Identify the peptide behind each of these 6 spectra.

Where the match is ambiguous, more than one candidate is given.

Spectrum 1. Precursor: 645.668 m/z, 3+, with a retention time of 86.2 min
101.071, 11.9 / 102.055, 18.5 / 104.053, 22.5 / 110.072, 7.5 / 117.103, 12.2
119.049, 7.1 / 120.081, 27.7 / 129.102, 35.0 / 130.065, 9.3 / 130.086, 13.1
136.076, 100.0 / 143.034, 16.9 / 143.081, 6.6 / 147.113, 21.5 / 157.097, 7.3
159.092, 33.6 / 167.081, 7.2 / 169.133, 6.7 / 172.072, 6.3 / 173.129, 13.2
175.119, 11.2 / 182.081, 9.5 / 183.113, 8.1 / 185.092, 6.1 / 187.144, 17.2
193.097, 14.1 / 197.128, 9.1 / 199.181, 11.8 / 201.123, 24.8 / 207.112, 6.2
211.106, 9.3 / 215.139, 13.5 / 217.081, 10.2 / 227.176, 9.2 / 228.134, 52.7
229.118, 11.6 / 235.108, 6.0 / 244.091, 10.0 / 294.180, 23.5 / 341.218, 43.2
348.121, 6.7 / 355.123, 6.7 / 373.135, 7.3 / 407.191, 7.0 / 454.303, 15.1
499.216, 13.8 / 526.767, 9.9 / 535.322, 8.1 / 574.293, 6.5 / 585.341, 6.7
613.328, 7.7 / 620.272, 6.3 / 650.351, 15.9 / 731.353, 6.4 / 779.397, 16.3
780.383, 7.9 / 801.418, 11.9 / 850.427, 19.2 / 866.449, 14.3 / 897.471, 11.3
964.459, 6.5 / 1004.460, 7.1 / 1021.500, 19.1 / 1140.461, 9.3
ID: VQLIMTDLGNAEDQIFK, probability 99%
Measured neutral mass: 1933.982 Da
Residues the ladder does not order: V1-Q2, T6-D7, G9-N10, Q14-I15
Annotated peaks:
101.071, 11.9 = Q immonium / 102.055, 18.5 = E immonium / 104.053, 22.5 = M immonium / 110.072, 7.5 = none / 117.103, 12.2 = none
119.049, 7.1 = none / 120.081, 27.7 = F immonium / 129.102, 35.0 = y1-H2O / 130.065, 9.3 = none / 130.086, 13.1 = y1-NH3
136.076, 100.0 = none / 143.034, 16.9 = none / 143.081, 6.6 = none / 147.113, 21.5 = y1 / 157.097, 7.3 = none
159.092, 33.6 = none / 167.081, 7.2 = none / 169.133, 6.7 = none / 172.072, 6.3 = none / 173.129, 13.2 = none
175.119, 11.2 = none / 182.081, 9.5 = none / 183.113, 8.1 = none / 185.092, 6.1 = none / 187.144, 17.2 = none
193.097, 14.1 = none / 197.128, 9.1 = none / 199.181, 11.8 = none / 201.123, 24.8 = none / 207.112, 6.2 = none
211.106, 9.3 = b2-NH3 / 215.139, 13.5 = none / 217.081, 10.2 = none / 227.176, 9.2 = none / 228.134, 52.7 = b2
229.118, 11.6 = none / 235.108, 6.0 = none / 244.091, 10.0 = none / 294.180, 23.5 = y2 / 341.218, 43.2 = b3
348.121, 6.7 = int(MTD) / 355.123, 6.7 = int(EDQ-H2O) / 373.135, 7.3 = int(EDQ) / 407.191, 7.0 = none / 454.303, 15.1 = b4
499.216, 13.8 = none / 526.767, 9.9 = none / 535.322, 8.1 = y4 / 574.293, 6.5 = none / 585.341, 6.7 = b5
613.328, 7.7 = none / 620.272, 6.3 = none / 650.351, 15.9 = y5 / 731.353, 6.4 = none / 779.397, 16.3 = y6
780.383, 7.9 = none / 801.418, 11.9 = b7 / 850.427, 19.2 = y7 / 866.449, 14.3 = none / 897.471, 11.3 = b8-NH3
964.459, 6.5 = none / 1004.460, 7.1 = y9-NH3 / 1021.500, 19.1 = y9 / 1140.461, 9.3 = none

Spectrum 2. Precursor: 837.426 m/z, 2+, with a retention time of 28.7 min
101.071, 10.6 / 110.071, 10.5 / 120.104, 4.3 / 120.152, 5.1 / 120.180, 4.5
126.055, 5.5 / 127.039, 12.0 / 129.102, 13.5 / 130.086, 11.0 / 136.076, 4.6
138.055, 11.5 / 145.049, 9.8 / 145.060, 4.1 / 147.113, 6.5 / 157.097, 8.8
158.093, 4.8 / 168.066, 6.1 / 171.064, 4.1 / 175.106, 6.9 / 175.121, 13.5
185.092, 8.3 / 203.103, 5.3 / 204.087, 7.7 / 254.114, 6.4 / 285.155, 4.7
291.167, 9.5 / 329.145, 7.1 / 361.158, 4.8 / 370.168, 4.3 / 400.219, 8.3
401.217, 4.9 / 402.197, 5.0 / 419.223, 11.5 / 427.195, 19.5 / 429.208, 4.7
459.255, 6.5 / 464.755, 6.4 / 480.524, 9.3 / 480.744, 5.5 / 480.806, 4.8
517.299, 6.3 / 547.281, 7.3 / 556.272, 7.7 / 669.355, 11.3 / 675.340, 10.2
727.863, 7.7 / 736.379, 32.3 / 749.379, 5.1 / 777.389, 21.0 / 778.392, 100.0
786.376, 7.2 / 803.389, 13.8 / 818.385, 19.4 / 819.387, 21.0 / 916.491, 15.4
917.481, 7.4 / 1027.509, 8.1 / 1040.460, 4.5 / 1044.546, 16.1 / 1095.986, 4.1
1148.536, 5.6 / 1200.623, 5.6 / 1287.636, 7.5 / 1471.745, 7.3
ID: TTPSSGVQLQQQQSGK, probability 99%
Measured neutral mass: 1672.837 Da
Residues the ladder does not order: P3-S5, G6-V7, S14-G15
Annotated peaks:
101.071, 10.6 = Q immonium / 110.071, 10.5 = none / 120.104, 4.3 = none / 120.152, 5.1 = none / 120.180, 4.5 = none
126.055, 5.5 = none / 127.039, 12.0 = none / 129.102, 13.5 = y1-H2O / 130.086, 11.0 = y1-NH3 / 136.076, 4.6 = none
138.055, 11.5 = none / 145.049, 9.8 = none / 145.060, 4.1 = int(SG) / 147.113, 6.5 = y1 / 157.097, 8.8 = int(GV)
158.093, 4.8 = none / 168.066, 6.1 = none / 171.064, 4.1 = none / 175.106, 6.9 = a2 / 175.121, 13.5 = none
185.092, 8.3 = b2-H2O / 203.103, 5.3 = b2 / 204.087, 7.7 = none / 254.114, 6.4 = none / 285.155, 4.7 = int(GVQ)
291.167, 9.5 = y3 / 329.145, 7.1 = int(PSSG) / 361.158, 4.8 = none / 370.168, 4.3 = none / 400.219, 8.3 = none
401.217, 4.9 = y4-H2O / 402.197, 5.0 = y4-NH3 / 419.223, 11.5 = y4 / 427.195, 19.5 = none / 429.208, 4.7 = none
459.255, 6.5 = none / 464.755, 6.4 = none / 480.524, 9.3 = none / 480.744, 5.5 = none / 480.806, 4.8 = none
517.299, 6.3 = none / 547.281, 7.3 = y5 / 556.272, 7.7 = int(PSSGVQ) / 669.355, 11.3 = none / 675.340, 10.2 = y6
727.863, 7.7 = y14-NH3^2+ / 736.379, 32.3 = y14^2+ / 749.379, 5.1 = none / 777.389, 21.0 = none / 778.392, 100.0 = y15-NH3^2+
786.376, 7.2 = y7-NH3 / 803.389, 13.8 = y7 / 818.385, 19.4 = none / 819.387, 21.0 = none / 916.491, 15.4 = y8
917.481, 7.4 = none / 1027.509, 8.1 = y9-NH3 / 1040.460, 4.5 = none / 1044.546, 16.1 = y9 / 1095.986, 4.1 = none
1148.536, 5.6 = none / 1200.623, 5.6 = y11 / 1287.636, 7.5 = none / 1471.745, 7.3 = y14

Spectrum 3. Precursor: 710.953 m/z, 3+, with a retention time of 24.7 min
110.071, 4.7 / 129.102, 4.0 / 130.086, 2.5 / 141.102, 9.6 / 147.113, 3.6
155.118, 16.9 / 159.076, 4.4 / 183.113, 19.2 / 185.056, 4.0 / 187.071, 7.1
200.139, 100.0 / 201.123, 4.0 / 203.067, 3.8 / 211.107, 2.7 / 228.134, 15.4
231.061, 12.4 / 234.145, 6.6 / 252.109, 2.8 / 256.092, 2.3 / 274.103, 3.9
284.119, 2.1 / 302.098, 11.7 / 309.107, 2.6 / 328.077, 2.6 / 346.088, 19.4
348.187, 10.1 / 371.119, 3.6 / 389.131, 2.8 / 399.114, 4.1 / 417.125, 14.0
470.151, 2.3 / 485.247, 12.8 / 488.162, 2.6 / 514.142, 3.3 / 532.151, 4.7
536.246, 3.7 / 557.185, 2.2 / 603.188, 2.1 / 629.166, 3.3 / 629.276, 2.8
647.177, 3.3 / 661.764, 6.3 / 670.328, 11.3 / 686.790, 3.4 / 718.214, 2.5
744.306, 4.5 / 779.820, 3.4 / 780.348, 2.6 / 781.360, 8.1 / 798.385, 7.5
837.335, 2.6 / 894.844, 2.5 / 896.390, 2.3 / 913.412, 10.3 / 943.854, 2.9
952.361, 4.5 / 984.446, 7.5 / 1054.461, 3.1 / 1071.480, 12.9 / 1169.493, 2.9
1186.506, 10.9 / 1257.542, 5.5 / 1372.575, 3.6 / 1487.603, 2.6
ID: NIDDDADDADSADQGQHNSK, probability 99%
Measured neutral mass: 2129.837 Da
Residues the ladder does not order: N1-I2, G15-Q16
Annotated peaks:
110.071, 4.7 = H immonium / 129.102, 4.0 = y1-H2O / 130.086, 2.5 = y1-NH3 / 141.102, 9.6 = none / 147.113, 3.6 = y1
155.118, 16.9 = none / 159.076, 4.4 = int(SA) / 183.113, 19.2 = none / 185.056, 4.0 = int(DS-H2O) / 187.071, 7.1 = int(DA)
200.139, 100.0 = a2 / 201.123, 4.0 = none / 203.067, 3.8 = int(DS) / 211.107, 2.7 = b2-NH3 / 228.134, 15.4 = b2
231.061, 12.4 = int(DD) / 234.145, 6.6 = y2 / 252.109, 2.8 = int(HN) / 256.092, 2.3 = int(ADS-H2O) / 274.103, 3.9 = int(ADS)
284.119, 2.1 = none / 302.098, 11.7 = int(DDA) / 309.107, 2.6 = none / 328.077, 2.6 = none / 346.088, 19.4 = int(DDD)
348.187, 10.1 = y3 / 371.119, 3.6 = none / 389.131, 2.8 = int(DADS) / 399.114, 4.1 = none / 417.125, 14.0 = int(DDDA)
470.151, 2.3 = none / 485.247, 12.8 = y4 / 488.162, 2.6 = none / 514.142, 3.3 = none / 532.151, 4.7 = none
536.246, 3.7 = y10^2+ / 557.185, 2.2 = none / 603.188, 2.1 = none / 629.166, 3.3 = none / 629.276, 2.8 = y12^2+
647.177, 3.3 = none / 661.764, 6.3 = none / 670.328, 11.3 = y6 / 686.790, 3.4 = y13^2+ / 718.214, 2.5 = none
744.306, 4.5 = y14^2+ / 779.820, 3.4 = y15^2+ / 780.348, 2.6 = none / 781.360, 8.1 = y7-NH3 / 798.385, 7.5 = y7
837.335, 2.6 = y16^2+ / 894.844, 2.5 = y17^2+ / 896.390, 2.3 = y8-NH3 / 913.412, 10.3 = y8 / 943.854, 2.9 = y18-NH3^2+
952.361, 4.5 = y18^2+ / 984.446, 7.5 = y9 / 1054.461, 3.1 = y10-NH3 / 1071.480, 12.9 = y10 / 1169.493, 2.9 = none
1186.506, 10.9 = y11 / 1257.542, 5.5 = y12 / 1372.575, 3.6 = y13 / 1487.603, 2.6 = y14

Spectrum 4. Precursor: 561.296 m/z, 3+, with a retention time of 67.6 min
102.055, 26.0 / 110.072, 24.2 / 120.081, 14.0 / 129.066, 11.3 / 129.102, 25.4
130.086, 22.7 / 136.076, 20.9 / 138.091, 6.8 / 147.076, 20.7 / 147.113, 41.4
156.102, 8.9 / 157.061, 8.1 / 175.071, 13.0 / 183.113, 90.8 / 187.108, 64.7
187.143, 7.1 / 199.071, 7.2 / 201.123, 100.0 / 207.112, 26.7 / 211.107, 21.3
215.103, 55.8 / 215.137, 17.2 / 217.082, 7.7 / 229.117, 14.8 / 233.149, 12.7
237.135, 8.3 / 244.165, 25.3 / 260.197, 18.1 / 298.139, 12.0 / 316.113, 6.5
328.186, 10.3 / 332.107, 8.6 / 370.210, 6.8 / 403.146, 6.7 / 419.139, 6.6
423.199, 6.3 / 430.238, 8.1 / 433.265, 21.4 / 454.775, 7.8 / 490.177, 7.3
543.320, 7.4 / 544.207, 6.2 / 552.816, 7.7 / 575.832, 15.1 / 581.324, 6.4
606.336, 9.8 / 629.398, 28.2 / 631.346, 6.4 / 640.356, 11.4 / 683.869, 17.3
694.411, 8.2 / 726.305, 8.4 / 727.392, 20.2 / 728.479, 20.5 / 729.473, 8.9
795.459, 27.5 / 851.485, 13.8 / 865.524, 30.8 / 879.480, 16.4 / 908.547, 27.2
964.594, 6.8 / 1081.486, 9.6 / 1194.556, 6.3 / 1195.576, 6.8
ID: EVSSEDAVHVAANLLK, probability 99%
Measured neutral mass: 1680.866 Da
Residues the ladder does not order: E1-V2, D6-A7, H9-V10
Annotated peaks:
102.055, 26.0 = a1 / 110.072, 24.2 = H immonium / 120.081, 14.0 = none / 129.066, 11.3 = none / 129.102, 25.4 = y1-H2O
130.086, 22.7 = y1-NH3 / 136.076, 20.9 = none / 138.091, 6.8 = none / 147.076, 20.7 = int(SS-CO) / 147.113, 41.4 = y1
156.102, 8.9 = none / 157.061, 8.1 = int(SS-H2O) / 175.071, 13.0 = int(SS) / 183.113, 90.8 = none / 187.108, 64.7 = int(VS)
187.143, 7.1 = y3^2+ / 199.071, 7.2 = int(SE-H2O) / 201.123, 100.0 = a2 / 207.112, 26.7 = none / 211.107, 21.3 = b2-H2O
215.103, 55.8 = none / 215.137, 17.2 = none / 217.082, 7.7 = int(SE) / 229.117, 14.8 = b2 / 233.149, 12.7 = none
237.135, 8.3 = int(VH) / 244.165, 25.3 = y4^2+ / 260.197, 18.1 = y2 / 298.139, 12.0 = b3-H2O / 316.113, 6.5 = int(EDA)
328.186, 10.3 = none / 332.107, 8.6 = int(SED) / 370.210, 6.8 = int(AANL) / 403.146, 6.7 = int(SEDA) / 419.139, 6.6 = int(SSED)
423.199, 6.3 = int(DAVH) / 430.238, 8.1 = none / 433.265, 21.4 = y8^2+ / 454.775, 7.8 = none / 490.177, 7.3 = none
543.320, 7.4 = none / 544.207, 6.2 = none / 552.816, 7.7 = none / 575.832, 15.1 = y11^2+ / 581.324, 6.4 = none
606.336, 9.8 = none / 629.398, 28.2 = y6 / 631.346, 6.4 = y12-H2O^2+ / 640.356, 11.4 = y12^2+ / 683.869, 17.3 = y13^2+
694.411, 8.2 = none / 726.305, 8.4 = none / 727.392, 20.2 = y14^2+ / 728.479, 20.5 = none / 729.473, 8.9 = none
795.459, 27.5 = none / 851.485, 13.8 = none / 865.524, 30.8 = y8 / 879.480, 16.4 = none / 908.547, 27.2 = none
964.594, 6.8 = y9 / 1081.486, 9.6 = none / 1194.556, 6.3 = none / 1195.576, 6.8 = none

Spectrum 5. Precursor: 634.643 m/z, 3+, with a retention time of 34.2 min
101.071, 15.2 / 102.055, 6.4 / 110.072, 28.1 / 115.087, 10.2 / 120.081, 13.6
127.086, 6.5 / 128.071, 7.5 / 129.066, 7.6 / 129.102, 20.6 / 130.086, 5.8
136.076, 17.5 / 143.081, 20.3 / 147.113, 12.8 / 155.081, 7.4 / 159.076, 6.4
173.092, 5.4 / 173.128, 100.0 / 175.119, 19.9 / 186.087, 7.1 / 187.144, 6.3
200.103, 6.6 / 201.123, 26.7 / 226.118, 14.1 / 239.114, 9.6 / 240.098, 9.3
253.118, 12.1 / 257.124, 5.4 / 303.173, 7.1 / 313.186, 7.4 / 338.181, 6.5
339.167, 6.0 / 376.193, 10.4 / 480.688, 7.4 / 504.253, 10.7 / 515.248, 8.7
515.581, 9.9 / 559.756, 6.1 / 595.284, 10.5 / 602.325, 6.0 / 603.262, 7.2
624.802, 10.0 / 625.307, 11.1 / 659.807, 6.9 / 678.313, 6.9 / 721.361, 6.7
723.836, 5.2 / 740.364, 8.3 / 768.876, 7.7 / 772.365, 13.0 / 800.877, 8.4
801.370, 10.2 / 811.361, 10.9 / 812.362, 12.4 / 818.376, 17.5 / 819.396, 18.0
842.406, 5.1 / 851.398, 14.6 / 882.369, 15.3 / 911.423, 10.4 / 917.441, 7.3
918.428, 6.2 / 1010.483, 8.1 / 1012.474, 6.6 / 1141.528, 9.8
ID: SITGPQLSHVGM(+15.99)SSQGSGR, probability 99%
Measured neutral mass: 1900.907 Da
Residues the ladder does not order: S1-I2, H9-V10, G11-M12, G16-G18
Annotated peaks:
101.071, 15.2 = Q immonium / 102.055, 6.4 = none / 110.072, 28.1 = H immonium / 115.087, 10.2 = none / 120.081, 13.6 = none
127.086, 6.5 = none / 128.071, 7.5 = none / 129.066, 7.6 = none / 129.102, 20.6 = none / 130.086, 5.8 = none
136.076, 17.5 = none / 143.081, 20.3 = none / 147.113, 12.8 = none / 155.081, 7.4 = none / 159.076, 6.4 = none
173.092, 5.4 = none / 173.128, 100.0 = a2 / 175.119, 19.9 = y1 / 186.087, 7.1 = none / 187.144, 6.3 = none
200.103, 6.6 = none / 201.123, 26.7 = b2 / 226.118, 14.1 = none / 239.114, 9.6 = none / 240.098, 9.3 = none
253.118, 12.1 = none / 257.124, 5.4 = none / 303.173, 7.1 = none / 313.186, 7.4 = none / 338.181, 6.5 = int(LSH)
339.167, 6.0 = none / 376.193, 10.4 = y4 / 480.688, 7.4 = none / 504.253, 10.7 = y5 / 515.248, 8.7 = none
515.581, 9.9 = none / 559.756, 6.1 = y11^2+ / 595.284, 10.5 = none / 602.325, 6.0 = none / 603.262, 7.2 = y12^2+
624.802, 10.0 = none / 625.307, 11.1 = none / 659.807, 6.9 = y13^2+ / 678.313, 6.9 = y7 / 721.361, 6.7 = none
723.836, 5.2 = y14^2+ / 740.364, 8.3 = y15-CH4SO^2+ / 768.876, 7.7 = y16-CH4SO^2+ / 772.365, 13.0 = y15^2+ / 800.877, 8.4 = y16^2+
801.370, 10.2 = none / 811.361, 10.9 = none / 812.362, 12.4 = none / 818.376, 17.5 = y9-CH4SO / 819.396, 18.0 = y17-CH4SO^2+
842.406, 5.1 = none / 851.398, 14.6 = y17^2+ / 882.369, 15.3 = y9 / 911.423, 10.4 = none / 917.441, 7.3 = y10-CH4SO
918.428, 6.2 = none / 1010.483, 8.1 = none / 1012.474, 6.6 = none / 1141.528, 9.8 = y12-CH4SO

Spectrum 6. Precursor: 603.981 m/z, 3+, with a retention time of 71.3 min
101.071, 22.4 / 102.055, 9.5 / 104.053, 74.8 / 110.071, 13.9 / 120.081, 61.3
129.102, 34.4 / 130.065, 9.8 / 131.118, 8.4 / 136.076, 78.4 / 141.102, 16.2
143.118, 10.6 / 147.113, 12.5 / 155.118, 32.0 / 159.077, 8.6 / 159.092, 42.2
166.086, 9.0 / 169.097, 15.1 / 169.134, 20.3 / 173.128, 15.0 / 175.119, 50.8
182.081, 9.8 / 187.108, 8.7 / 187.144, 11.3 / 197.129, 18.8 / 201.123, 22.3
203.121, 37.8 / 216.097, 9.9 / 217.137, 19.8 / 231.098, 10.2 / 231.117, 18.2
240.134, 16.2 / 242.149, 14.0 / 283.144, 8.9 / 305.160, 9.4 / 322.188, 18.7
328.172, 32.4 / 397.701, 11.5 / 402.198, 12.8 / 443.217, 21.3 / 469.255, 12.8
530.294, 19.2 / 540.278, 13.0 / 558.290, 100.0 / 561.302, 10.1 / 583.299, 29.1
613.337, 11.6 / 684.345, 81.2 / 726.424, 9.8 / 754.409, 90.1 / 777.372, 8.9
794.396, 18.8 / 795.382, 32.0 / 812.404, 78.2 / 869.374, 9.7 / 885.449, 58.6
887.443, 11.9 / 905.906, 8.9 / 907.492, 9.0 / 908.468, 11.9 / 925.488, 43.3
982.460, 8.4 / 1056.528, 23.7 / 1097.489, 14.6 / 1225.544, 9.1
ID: KGTDGVPVMLQTNFFR, probability 99%
Measured neutral mass: 1808.921 Da
Residues the ladder does not order: K1-D4, G5-V6
Annotated peaks:
101.071, 22.4 = Q immonium / 102.055, 9.5 = none / 104.053, 74.8 = M immonium / 110.071, 13.9 = none / 120.081, 61.3 = F immonium
129.102, 34.4 = none / 130.065, 9.8 = none / 131.118, 8.4 = none / 136.076, 78.4 = none / 141.102, 16.2 = none
143.118, 10.6 = none / 147.113, 12.5 = none / 155.118, 32.0 = none / 159.077, 8.6 = int(GT) / 159.092, 42.2 = none
166.086, 9.0 = none / 169.097, 15.1 = b2-NH3 / 169.134, 20.3 = int(VP-CO) / 173.128, 15.0 = none / 175.119, 50.8 = y1
182.081, 9.8 = none / 187.108, 8.7 = none / 187.144, 11.3 = none / 197.129, 18.8 = int(VP) / 201.123, 22.3 = none
203.121, 37.8 = int(VM-CO) / 216.097, 9.9 = int(TN) / 217.137, 19.8 = none / 231.098, 10.2 = none / 231.117, 18.2 = int(VM)
240.134, 16.2 = none / 242.149, 14.0 = int(LQ) / 283.144, 8.9 = none / 305.160, 9.4 = y2-NH3 / 322.188, 18.7 = y2
328.172, 32.4 = b7^2+ / 397.701, 11.5 = y6-H2O^2+ / 402.198, 12.8 = b4 / 443.217, 21.3 = none / 469.255, 12.8 = y3
530.294, 19.2 = a6 / 540.278, 13.0 = b6-H2O / 558.290, 100.0 = b6 / 561.302, 10.1 = none / 583.299, 29.1 = y4
613.337, 11.6 = none / 684.345, 81.2 = y5 / 726.424, 9.8 = none / 754.409, 90.1 = b8 / 777.372, 8.9 = none
794.396, 18.8 = y6-H2O / 795.382, 32.0 = y6-NH3 / 812.404, 78.2 = y6 / 869.374, 9.7 = none / 885.449, 58.6 = b9
887.443, 11.9 = none / 905.906, 8.9 = none / 907.492, 9.0 = none / 908.468, 11.9 = y7-NH3 / 925.488, 43.3 = y7
982.460, 8.4 = none / 1056.528, 23.7 = y8 / 1097.489, 14.6 = none / 1225.544, 9.1 = none

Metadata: The sample originates from Drosophila melanogaster. Proteolysis: trypsin. The peptide ions were fragmented by HCD; the mass spectrometer was Q Exactive.